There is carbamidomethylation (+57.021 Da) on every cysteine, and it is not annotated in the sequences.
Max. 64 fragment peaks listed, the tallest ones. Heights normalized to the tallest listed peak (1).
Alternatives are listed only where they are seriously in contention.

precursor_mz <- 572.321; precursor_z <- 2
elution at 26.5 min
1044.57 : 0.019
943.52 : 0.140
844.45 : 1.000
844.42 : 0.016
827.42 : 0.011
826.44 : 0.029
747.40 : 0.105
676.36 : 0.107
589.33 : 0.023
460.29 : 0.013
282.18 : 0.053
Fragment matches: 460.29 y4; 589.33 y5 +E; 676.36 y6 +S; 747.40 y7 +A; 844.45 y8 +P; 943.52 y9 +V; 1044.57 y10 +T; 826.44 y8-H2O; 827.42 y8-NH3; 282.18 b3-H2O
Proposed peptides:
- VTVPASELATR (0.99)
PTMs: none
Elemental formula: C49H86N14O17
Matched intensity: 99%
Bonds covered: 7 of 10
Source protein: Trigger factor (tig, B8GX17)
Position in protein: 17-27
Species: Caulobacter vibrioides
Observed mass: 1142.627 Da
Peptide ends: one end was not made by the enzyme
Order not shown by the fragments: L8-R11

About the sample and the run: Sample species: Caulobacter vibrioides NA1000. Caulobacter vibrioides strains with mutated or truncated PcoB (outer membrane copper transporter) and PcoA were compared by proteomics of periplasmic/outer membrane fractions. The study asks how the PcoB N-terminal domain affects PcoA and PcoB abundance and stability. Sample conditions: strain: NA1000; medium: PYE. Digestion: trypsin. The peptides were measured on timsTOF Pro.